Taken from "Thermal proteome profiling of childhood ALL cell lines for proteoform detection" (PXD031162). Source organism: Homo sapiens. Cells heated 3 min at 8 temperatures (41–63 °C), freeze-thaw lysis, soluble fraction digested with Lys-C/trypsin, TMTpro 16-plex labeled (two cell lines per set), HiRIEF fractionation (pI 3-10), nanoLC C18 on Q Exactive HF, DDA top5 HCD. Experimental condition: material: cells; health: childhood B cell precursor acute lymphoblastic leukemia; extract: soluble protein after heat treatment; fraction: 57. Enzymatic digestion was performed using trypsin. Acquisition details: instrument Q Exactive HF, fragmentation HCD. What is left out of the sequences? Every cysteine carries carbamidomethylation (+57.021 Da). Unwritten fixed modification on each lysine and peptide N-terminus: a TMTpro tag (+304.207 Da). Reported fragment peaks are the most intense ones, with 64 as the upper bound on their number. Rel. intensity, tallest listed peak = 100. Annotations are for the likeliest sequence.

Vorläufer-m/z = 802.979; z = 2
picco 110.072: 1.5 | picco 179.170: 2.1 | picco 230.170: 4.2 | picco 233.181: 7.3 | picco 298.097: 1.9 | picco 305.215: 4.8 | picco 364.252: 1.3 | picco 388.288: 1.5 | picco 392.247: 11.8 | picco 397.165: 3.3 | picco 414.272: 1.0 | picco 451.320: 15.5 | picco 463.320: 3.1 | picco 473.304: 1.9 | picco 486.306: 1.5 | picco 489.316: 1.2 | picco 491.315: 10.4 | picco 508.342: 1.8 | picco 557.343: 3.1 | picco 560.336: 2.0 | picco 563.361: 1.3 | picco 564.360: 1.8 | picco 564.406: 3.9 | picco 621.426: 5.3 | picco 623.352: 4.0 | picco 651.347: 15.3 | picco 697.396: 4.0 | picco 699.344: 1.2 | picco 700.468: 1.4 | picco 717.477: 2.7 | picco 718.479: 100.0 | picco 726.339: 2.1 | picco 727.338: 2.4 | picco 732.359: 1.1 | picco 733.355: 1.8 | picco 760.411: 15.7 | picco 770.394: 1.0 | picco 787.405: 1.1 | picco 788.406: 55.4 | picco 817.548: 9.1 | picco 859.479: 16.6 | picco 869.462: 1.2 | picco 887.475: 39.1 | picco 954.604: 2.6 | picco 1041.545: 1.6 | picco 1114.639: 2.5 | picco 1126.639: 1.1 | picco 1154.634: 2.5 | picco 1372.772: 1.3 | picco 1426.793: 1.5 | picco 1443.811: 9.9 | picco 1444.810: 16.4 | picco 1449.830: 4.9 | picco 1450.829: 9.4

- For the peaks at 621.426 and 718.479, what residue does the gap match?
  The spacing of 97.053 matches proline (P), whose residue mass is 97.053.

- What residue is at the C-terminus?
  Residue: lysine (K).

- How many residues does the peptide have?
  It contains 9 residues.

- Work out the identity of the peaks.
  {"110.072": "Imm-H", "298.097": "internal CH", "305.215": "tag ion", "364.252": "a1", "392.247": "b1", "397.165": "internal VCH", "451.320": "y1", "463.320": "a2", "473.304": "b2-H2O", "491.315": "b2", "564.406": "y2", "621.426": "y3", "623.352": "a3", "651.347": "b3", "700.468": "y4-H2O", "718.479": "y4", "760.411": "a4", "770.394": "b4-H2O", "788.406": "b4", "817.548": "y5", "859.479": "a5", "869.462": "b5-H2O", "887.475": "b5", "954.604": "y6", "1041.545": "b7", "1114.639": "y7", "1126.639": "a8", "1154.634": "b8"}

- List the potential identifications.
  SVCHVPGLK
ID confidence: 99%

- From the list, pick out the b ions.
  b1, b2, b3, b4, b5, b7 and b8.

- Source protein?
  E3 ubiquitin-protein ligase TRIM21 (TRIM21, P19474), residues 271 to 279.

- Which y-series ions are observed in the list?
  y1, y2, y3, y4, y5, y6 and y7.